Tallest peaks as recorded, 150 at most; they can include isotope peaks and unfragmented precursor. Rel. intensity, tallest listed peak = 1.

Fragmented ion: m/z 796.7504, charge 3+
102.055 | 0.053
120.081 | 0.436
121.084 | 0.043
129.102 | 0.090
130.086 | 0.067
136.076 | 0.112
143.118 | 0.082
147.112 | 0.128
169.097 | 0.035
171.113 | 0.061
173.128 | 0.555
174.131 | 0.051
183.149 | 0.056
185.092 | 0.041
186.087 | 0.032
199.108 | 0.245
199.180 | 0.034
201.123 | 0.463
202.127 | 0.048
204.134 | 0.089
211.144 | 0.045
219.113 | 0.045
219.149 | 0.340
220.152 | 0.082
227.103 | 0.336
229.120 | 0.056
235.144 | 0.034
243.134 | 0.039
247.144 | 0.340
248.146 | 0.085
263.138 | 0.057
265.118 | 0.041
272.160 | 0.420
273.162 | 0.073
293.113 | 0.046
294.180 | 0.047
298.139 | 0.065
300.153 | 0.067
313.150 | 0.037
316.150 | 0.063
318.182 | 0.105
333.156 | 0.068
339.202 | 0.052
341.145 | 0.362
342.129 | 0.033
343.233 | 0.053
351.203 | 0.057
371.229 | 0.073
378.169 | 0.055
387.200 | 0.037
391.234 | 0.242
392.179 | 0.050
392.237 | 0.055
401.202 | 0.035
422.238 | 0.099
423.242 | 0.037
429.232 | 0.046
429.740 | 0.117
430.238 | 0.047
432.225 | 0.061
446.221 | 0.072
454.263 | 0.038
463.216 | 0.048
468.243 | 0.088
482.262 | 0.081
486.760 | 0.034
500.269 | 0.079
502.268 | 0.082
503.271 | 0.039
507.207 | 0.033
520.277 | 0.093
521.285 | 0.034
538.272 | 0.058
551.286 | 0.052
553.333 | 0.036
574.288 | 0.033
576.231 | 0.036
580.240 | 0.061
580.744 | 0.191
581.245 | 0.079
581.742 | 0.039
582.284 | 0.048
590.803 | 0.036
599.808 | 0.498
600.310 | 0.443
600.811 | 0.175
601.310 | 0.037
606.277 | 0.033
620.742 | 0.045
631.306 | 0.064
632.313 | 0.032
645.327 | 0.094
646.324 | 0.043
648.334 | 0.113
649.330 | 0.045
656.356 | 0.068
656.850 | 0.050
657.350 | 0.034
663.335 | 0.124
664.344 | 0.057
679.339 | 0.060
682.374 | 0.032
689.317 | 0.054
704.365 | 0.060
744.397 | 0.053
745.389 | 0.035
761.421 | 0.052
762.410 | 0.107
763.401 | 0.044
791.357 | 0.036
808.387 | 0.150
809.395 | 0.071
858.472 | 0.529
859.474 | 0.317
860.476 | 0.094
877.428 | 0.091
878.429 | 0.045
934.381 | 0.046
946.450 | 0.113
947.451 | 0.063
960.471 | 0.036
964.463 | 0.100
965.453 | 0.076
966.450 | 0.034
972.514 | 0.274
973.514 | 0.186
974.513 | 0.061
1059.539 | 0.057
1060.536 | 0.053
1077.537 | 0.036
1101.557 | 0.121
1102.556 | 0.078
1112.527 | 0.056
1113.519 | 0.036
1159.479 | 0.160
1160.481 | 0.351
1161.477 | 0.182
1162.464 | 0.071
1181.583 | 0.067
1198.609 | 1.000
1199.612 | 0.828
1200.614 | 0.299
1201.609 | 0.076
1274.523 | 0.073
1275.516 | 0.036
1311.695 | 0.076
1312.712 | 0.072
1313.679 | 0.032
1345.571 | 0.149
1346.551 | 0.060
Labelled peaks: 147.112 [y(1)], 294.180 [y(2)], 391.234 [y(3)], 520.277 [y(4)], 648.334 [y(5)], 761.421 [y(6)], 858.472 [y(7)], 429.740 [y(7)²⁺], 972.514 [y(8)], 486.760 [y(8)²⁺], 1101.557 [y(9)], 551.286 [y(9)²⁺], 1198.609 [y(10)], 599.808 [y(10)²⁺], 1311.695 [y(11)], 656.356 [y(11)²⁺], 201.123 [b(2)], 272.160 [b(3)], 371.229 [b(4)], 500.269 [b(5)], 663.335 [b(6)], 762.410 [b(7)], 877.428 [b(8)], 964.463 [b(9)], 1077.537 [b(10)], 129.102 [y(1)-H2O], 130.086 [y(1)-NH3], 502.268 [y(4)-H2O], 631.306 [y(5)-NH3], 1181.583 [y(10)-NH3], 590.803 [y(10)-H2O²⁺], 482.262 [b(5)-H2O], 645.327 [b(6)-H2O], 744.397 [b(7)-H2O], 946.450 [b(9)-H2O], 1059.539 [b(10)-H2O], 173.128 [a(2)], 343.233 [a(4)], 143.118 [int AV-CO], 171.113 [int AV], 183.149 [int LP-CO], 199.108 [int PE-CO], 211.144 [int LP], 227.103 [int PE], 229.120 [int VE], 235.144 [int YV-CO], 263.138 [int YV], 265.118 [int EY-CO], 293.113 [int EY], 298.139 [int DSL-H2O], 300.153 [int AVE], 316.150 [int DSL], 339.202 [int PLQ], 341.145 [int PEN], 378.169 [int YVD], 392.179 [int VEY], 429.232 [int DSLL], 463.216 [int AVEY], 468.243 [int PLQE], 507.207 [int EYVD], 679.339 [int PENPLQ], 102.055 [immonium E], 120.081 [immonium F], 136.076 [immonium Y], 121.084 [immonium F isotope], 174.131 [a(2) isotope], 202.127 [b(2) isotope], 273.162 [b(3) isotope], 392.237 [y(3) isotope], 430.238 [y(7)²⁺ isotope], 503.271 [y(4)-H2O isotope], 600.310 [y(10)²⁺ isotope], 600.811 [y(10)²⁺ 2nd isotope], 601.310 [y(10)²⁺ 3rd isotope], 632.313 [y(5)-NH3 isotope], 646.324 [b(6)-H2O isotope], 664.344 [b(6) isotope], 859.474 [y(7) isotope], 860.476 [y(7) 2nd isotope], 878.429 [b(8) isotope], 947.451 [b(9)-H2O isotope], 973.514 [y(8) isotope], 974.513 [y(8) 2nd isotope], 1060.536 [b(10)-H2O isotope], 1102.556 [y(9) isotope], 1199.612 [y(10) isotope], 1200.614 [y(10) 2nd isotope], 1201.609 [y(10) 3rd isotope]
Call: SLAVEYVDSLLPENPLQEPFK
Chance of being right: 0.99
Other candidates: -
Modified residues: none | Formula: C110H170N24O35 | Calculated monoisotopic mass: 2387.2260 Da | Precursor mass error: +1.4 ppm | Matched intensity: 73% | Bonds covered: 19 of 20 | Protein match: Methylsterol monooxygenase 1 (MSMO1, Q15800)

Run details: This one is from Homo sapiens. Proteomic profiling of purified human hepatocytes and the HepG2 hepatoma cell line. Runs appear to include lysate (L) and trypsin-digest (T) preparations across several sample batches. Experimental condition: method: Q Exactive, LC-MS/MS. Acquired with HCD fragmentation.